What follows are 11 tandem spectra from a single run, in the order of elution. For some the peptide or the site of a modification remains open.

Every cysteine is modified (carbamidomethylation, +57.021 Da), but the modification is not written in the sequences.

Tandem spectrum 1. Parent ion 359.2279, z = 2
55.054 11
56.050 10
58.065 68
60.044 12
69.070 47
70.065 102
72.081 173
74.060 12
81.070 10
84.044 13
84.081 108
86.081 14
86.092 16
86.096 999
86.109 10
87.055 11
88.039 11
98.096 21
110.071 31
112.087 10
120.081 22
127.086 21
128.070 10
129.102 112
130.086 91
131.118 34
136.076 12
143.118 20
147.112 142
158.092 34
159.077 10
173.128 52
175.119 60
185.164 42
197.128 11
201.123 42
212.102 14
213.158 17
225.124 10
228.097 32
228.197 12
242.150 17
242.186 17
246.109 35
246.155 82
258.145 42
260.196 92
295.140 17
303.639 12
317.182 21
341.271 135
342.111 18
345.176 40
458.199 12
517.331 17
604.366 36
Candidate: ISSAVLK (unlikely, 30%) / LSVGTLK (unlikely, 25%) / anything else (possible, 45%)
Another sequence also explains some of the peaks.
Fragment matches (first sequence):
55.054 11 n/a
56.050 10 n/a
58.065 68 n/a
60.044 12 Imm-S
69.070 47 n/a
70.065 102 n/a
72.081 173 Imm-V
74.060 12 n/a
81.070 10 n/a
84.044 13 n/a
84.081 108 Imm-K-NH3
86.081 14 n/a
86.092 16 n/a
86.096 999 Imm-L/I
86.109 10 n/a
87.055 11 n/a
88.039 11 n/a
98.096 21 n/a
110.071 31 n/a
112.087 10 n/a
120.081 22 n/a
127.086 21 n/a
128.070 10 n/a
129.102 112 y1-H2O
130.086 91 y1-NH3
131.118 34 n/a
136.076 12 n/a
143.118 20 n/a
147.112 142 y1
158.092 34 n/a
159.077 10 internal-SA
173.128 52 a2
175.119 60 n/a
185.164 42 internal-VL-CO
197.128 11 n/a
201.123 42 b2
212.102 14 n/a
213.158 17 internal-VL
225.124 10 n/a
228.097 32 internal-SSA-H2O
228.197 12 n/a
242.150 17 n/a
242.186 17 y2-H2O
246.109 35 internal-SSA
246.155 82 n/a
258.145 42 internal-SAV
260.196 92 y2
295.140 17 n/a
303.639 12 n/a
317.182 21 n/a
341.271 135 n/a
342.111 18 n/a
345.176 40 internal-SSAV
458.199 12 n/a
517.331 17 y5
604.366 36 y6

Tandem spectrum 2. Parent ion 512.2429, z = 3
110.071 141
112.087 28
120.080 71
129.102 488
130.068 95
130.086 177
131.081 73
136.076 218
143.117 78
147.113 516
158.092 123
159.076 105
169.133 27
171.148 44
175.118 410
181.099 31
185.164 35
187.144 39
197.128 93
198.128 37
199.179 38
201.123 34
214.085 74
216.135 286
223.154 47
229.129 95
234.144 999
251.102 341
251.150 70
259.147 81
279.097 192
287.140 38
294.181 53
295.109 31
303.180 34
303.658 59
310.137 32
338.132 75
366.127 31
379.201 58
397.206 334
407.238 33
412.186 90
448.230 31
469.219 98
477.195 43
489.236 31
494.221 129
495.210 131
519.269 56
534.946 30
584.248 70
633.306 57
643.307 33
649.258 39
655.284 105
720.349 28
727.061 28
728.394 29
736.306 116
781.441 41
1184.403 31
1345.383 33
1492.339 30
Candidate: no reliable match

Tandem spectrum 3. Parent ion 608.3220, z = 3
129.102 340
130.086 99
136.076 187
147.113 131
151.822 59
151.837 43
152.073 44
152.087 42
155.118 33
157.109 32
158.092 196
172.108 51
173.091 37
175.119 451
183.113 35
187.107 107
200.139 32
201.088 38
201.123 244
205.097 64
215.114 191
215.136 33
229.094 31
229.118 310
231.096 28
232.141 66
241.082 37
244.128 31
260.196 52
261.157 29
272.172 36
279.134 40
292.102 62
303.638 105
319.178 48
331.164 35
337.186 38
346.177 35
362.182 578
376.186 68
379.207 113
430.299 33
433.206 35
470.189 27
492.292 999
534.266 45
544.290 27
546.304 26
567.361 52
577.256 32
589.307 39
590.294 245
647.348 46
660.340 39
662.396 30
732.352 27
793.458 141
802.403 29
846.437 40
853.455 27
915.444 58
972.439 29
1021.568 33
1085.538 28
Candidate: no reliable match

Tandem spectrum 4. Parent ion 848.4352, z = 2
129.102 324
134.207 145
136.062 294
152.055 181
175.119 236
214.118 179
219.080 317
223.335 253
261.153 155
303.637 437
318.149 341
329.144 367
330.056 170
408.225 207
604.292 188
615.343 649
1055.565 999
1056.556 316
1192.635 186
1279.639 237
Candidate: SMVVSHPHLVAEAYR (probable, 90%)
Bonds covered: 4 of 14; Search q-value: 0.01; Protein's organism: Homo sapiens
Fragment matches:
129.102 324 n/a
134.207 145 n/a
136.062 294 n/a
152.055 181 n/a
175.119 236 y1
214.118 179 n/a
219.080 317 b2
223.335 253 n/a
261.153 155 n/a
303.637 437 n/a
318.149 341 b3
329.144 367 n/a
330.056 170 n/a
408.225 207 n/a
604.292 188 n/a
615.343 649 n/a
1055.565 999 y9
1056.556 316 n/a
1192.635 186 n/a
1279.639 237 n/a

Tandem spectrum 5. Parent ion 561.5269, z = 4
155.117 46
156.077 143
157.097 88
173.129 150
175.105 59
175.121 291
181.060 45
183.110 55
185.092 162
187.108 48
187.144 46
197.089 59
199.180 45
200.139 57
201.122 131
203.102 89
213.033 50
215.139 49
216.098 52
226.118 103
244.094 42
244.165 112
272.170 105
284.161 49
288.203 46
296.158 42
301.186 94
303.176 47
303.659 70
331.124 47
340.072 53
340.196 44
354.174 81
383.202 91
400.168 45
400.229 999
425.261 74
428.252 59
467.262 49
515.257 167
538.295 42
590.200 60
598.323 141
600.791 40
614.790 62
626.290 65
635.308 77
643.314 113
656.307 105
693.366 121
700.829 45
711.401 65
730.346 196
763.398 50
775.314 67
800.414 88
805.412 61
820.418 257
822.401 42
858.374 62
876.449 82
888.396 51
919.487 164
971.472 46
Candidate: LSSFYHHEAGVTALSQDPQR (probable, 90%)
Bonds covered: 9 of 19; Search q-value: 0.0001; Protein's organism: Homo sapiens
Fragment matches:
155.117 46 n/a
156.077 143 n/a
157.097 88 internal-GV
173.129 150 a2
175.105 59 n/a
175.121 291 y1
181.060 45 n/a
183.110 55 b2-H2O
185.092 162 n/a
187.108 48 n/a
187.144 46 n/a
197.089 59 n/a
199.180 45 n/a
200.139 57 n/a
201.122 131 b2
203.102 89 n/a
213.033 50 n/a
215.139 49 n/a
216.098 52 internal-SQ
226.118 103 internal-PQ
244.094 42 internal-QD
244.165 112 n/a
272.170 105 n/a
284.161 49 n/a
288.203 46 n/a
296.158 42 n/a
301.186 94 n/a
303.176 47 y2
303.659 70 n/a
331.124 47 internal-SQD
340.072 53 n/a
340.196 44 n/a
354.174 81 n/a
383.202 91 y3-NH3
400.168 45 n/a
400.229 999 y3
425.261 74 n/a
428.252 59 n/a
467.262 49 n/a
515.257 167 y4
538.295 42 n/a
590.200 60 n/a
598.323 141 n/a
600.791 40 n/a
614.790 62 b11 2+
626.290 65 y5-NH3
635.308 77 n/a
643.314 113 y5
656.307 105 b12-H2O 2+
693.366 121 n/a
700.829 45 b13 2+
711.401 65 n/a
730.346 196 y6
763.398 50 n/a
775.314 67 n/a
800.414 88 n/a
805.412 61 n/a
820.418 257 n/a
822.401 42 n/a
858.374 62 n/a
876.449 82 n/a
888.396 51 n/a
919.487 164 n/a
971.472 46 n/a

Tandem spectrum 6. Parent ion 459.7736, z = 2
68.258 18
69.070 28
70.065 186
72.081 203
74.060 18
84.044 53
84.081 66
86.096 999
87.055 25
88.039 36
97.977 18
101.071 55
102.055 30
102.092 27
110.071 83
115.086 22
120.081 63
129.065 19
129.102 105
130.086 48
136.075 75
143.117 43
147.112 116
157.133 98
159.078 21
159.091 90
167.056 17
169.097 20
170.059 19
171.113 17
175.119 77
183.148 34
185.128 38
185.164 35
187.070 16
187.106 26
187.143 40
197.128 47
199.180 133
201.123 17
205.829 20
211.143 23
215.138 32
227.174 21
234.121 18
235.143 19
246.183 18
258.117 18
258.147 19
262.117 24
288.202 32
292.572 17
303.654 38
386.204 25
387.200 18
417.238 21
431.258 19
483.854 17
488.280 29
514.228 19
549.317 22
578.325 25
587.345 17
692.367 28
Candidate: ILNFGQVK (possible, 55%) / ILFNNAVK (unlikely, 10%) / anything else (unlikely, 35%)
Another sequence also explains some of the peaks.
Fragment matches (first sequence):
68.258 18 n/a
69.070 28 n/a
70.065 186 n/a
72.081 203 Imm-V
74.060 18 n/a
84.044 53 Imm-Q-NH3
84.081 66 Imm-K-NH3
86.096 999 Imm-L/I
87.055 25 Imm-N
88.039 36 n/a
97.977 18 n/a
101.071 55 Imm-Q
102.055 30 n/a
102.092 27 n/a
110.071 83 n/a
115.086 22 n/a
120.081 63 Imm-F
129.065 19 n/a
129.102 105 y1-H2O
130.086 48 y1-NH3
136.075 75 n/a
143.117 43 n/a
147.112 116 y1
157.133 98 n/a
159.078 21 n/a
159.091 90 n/a
167.056 17 n/a
169.097 20 n/a
170.059 19 n/a
171.113 17 n/a
175.119 77 n/a
183.148 34 n/a
185.128 38 n/a
185.164 35 n/a
187.070 16 n/a
187.106 26 n/a
187.143 40 n/a
197.128 47 n/a
199.180 133 a2
201.123 17 n/a
205.829 20 n/a
211.143 23 n/a
215.138 32 n/a
227.174 21 b2
234.121 18 internal-NF-CO
235.143 19 n/a
246.183 18 y2
258.117 18 n/a
258.147 19 n/a
262.117 24 internal-NF
288.202 32 n/a
292.572 17 n/a
303.654 38 n/a
386.204 25 n/a
387.200 18 n/a
417.238 21 n/a
431.258 19 y4
483.854 17 n/a
488.280 29 b4
514.228 19 n/a
549.317 22 n/a
578.325 25 y5
587.345 17 n/a
692.367 28 y6

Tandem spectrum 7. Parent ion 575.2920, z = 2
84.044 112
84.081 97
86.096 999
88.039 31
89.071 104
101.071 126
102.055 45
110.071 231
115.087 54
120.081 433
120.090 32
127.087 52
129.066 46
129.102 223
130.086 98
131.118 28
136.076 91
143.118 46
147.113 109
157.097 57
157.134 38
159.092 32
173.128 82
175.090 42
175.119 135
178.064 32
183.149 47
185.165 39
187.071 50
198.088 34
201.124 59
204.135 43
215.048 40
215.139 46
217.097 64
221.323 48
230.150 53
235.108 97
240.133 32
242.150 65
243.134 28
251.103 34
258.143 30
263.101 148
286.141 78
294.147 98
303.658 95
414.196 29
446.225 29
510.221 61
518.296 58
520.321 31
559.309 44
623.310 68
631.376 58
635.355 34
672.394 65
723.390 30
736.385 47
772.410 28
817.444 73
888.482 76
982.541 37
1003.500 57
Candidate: DGLQLLTDM(ox)K (confident, 99%)
Bonds covered: 6 of 9; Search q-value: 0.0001; Protein's organism: Homo sapiens
Fragment matches:
84.044 112 Imm-Q-NH3
84.081 97 Imm-K-NH3
86.096 999 Imm-L/I
88.039 31 a1
89.071 104 n/a
101.071 126 Imm-Q
102.055 45 n/a
110.071 231 n/a
115.087 54 n/a
120.081 433 n/a
120.090 32 n/a
127.087 52 n/a
129.066 46 n/a
129.102 223 y1-H2O
130.086 98 y1-NH3
131.118 28 n/a
136.076 91 n/a
143.118 46 n/a
147.113 109 y1
157.097 57 n/a
157.134 38 n/a
159.092 32 n/a
173.128 82 n/a
175.090 42 n/a
175.119 135 n/a
178.064 32 n/a
183.149 47 n/a
185.165 39 n/a
187.071 50 n/a
198.088 34 n/a
201.124 59 n/a
204.135 43 n/a
215.048 40 n/a
215.139 46 n/a
217.097 64 n/a
221.323 48 n/a
230.150 53 y2-CH4SO
235.108 97 n/a
240.133 32 n/a
242.150 65 n/a
243.134 28 n/a
251.103 34 n/a
258.143 30 a3
263.101 148 n/a
286.141 78 b3
294.147 98 y2
303.658 95 n/a
414.196 29 b4
446.225 29 y4-CH4SO
510.221 61 y4
518.296 58 n/a
520.321 31 n/a
559.309 44 y5-CH4SO
623.310 68 y5
631.376 58 n/a
635.355 34 n/a
672.394 65 y6-CH4SO
723.390 30 b7-H2O
736.385 47 y6
772.410 28 n/a
817.444 73 n/a
888.482 76 n/a
982.541 37 n/a
1003.500 57 n/a

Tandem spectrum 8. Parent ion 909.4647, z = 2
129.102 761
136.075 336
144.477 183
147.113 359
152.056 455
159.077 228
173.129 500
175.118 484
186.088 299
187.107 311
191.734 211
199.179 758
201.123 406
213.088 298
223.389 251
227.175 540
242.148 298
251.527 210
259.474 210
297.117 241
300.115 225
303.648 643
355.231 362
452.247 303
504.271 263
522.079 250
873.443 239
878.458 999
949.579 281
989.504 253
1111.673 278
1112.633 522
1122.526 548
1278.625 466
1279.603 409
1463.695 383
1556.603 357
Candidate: IIQGQGVDEPLSETGFK (probable, 90%)
Bonds covered: 7 of 16; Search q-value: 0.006; Protein's organism: Homo sapiens
Fragment matches:
129.102 761 y1-H2O
136.075 336 n/a
144.477 183 n/a
147.113 359 y1
152.056 455 n/a
159.077 228 n/a
173.129 500 n/a
175.118 484 n/a
186.088 299 n/a
187.107 311 n/a
191.734 211 n/a
199.179 758 a2
201.123 406 n/a
213.088 298 n/a
223.389 251 n/a
227.175 540 b2
242.148 298 n/a
251.527 210 n/a
259.474 210 n/a
297.117 241 n/a
300.115 225 n/a
303.648 643 n/a
355.231 362 b3
452.247 303 y4
504.271 263 n/a
522.079 250 n/a
873.443 239 n/a
878.458 999 y8
949.579 281 n/a
989.504 253 n/a
1111.673 278 n/a
1112.633 522 n/a
1122.526 548 y10
1278.625 466 y12
1279.603 409 n/a
1463.695 383 y14
1556.603 357 n/a

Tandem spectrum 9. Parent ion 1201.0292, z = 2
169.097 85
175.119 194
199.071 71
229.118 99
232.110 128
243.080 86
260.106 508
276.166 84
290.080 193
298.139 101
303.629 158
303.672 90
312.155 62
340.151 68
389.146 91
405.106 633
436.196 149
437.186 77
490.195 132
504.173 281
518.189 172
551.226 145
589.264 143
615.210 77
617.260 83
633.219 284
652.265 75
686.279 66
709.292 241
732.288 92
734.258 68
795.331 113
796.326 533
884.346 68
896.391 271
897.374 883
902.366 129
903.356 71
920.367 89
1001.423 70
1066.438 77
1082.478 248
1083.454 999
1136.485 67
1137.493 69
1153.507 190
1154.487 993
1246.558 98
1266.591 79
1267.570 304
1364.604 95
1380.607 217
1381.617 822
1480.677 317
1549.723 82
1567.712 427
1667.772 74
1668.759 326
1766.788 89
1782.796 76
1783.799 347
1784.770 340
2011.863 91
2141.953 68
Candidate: none found

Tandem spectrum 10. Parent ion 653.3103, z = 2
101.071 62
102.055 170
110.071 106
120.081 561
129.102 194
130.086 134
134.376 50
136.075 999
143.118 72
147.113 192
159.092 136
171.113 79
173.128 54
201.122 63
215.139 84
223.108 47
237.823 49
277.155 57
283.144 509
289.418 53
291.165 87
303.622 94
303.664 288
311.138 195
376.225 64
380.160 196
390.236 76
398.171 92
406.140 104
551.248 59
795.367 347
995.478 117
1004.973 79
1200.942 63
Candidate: unassigned

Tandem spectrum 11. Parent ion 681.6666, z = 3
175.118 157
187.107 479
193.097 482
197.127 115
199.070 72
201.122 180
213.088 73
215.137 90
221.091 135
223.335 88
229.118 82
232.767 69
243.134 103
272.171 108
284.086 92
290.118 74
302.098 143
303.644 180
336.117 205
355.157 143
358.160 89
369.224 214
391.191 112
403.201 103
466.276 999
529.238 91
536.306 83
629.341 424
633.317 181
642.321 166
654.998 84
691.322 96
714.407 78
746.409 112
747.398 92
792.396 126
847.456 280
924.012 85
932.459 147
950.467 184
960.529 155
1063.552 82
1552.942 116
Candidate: GYDLELSMALGTYYPPPR (confident, 99%)
Bonds covered: 12 of 17; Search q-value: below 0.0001; Protein's organism: Homo sapiens
Fragment matches:
175.118 157 y1
187.107 479 n/a
193.097 482 a2
197.127 115 n/a
199.070 72 n/a
201.122 180 internal-LS
213.088 73 n/a
215.137 90 internal-LE-CO
221.091 135 b2
223.335 88 n/a
229.118 82 internal-DL
232.767 69 n/a
243.134 103 internal-LE
272.171 108 y2
284.086 92 n/a
290.118 74 internal-SMA
302.098 143 n/a
303.644 180 n/a
336.117 205 b3
355.157 143 n/a
358.160 89 internal-DLE
369.224 214 y3
391.191 112 n/a
403.201 103 internal-LSMA
466.276 999 y4
529.238 91 n/a
536.306 83 n/a
629.341 424 y5
633.317 181 y11 2+
642.321 166 n/a
654.998 84 n/a
691.322 96 b6
714.407 78 n/a
746.409 112 n/a
747.398 92 n/a
792.396 126 y6
847.456 280 n/a
924.012 85 n/a
932.459 147 y8-H2O
950.467 184 y8
960.529 155 n/a
1063.552 82 y9
1552.942 116 n/a

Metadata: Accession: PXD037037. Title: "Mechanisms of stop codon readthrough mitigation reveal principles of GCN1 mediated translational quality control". Organisms in this study: Caenorhabditis elegans and Homo sapiens. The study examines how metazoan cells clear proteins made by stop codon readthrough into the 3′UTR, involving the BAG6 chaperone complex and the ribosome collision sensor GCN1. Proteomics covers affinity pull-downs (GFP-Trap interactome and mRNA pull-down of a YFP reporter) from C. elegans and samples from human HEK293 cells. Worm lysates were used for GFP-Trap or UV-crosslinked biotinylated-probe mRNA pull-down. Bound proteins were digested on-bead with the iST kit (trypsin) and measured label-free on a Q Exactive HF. Cleaved with trypsin. Spectra from Q Exactive HF, fragmentation method HCD.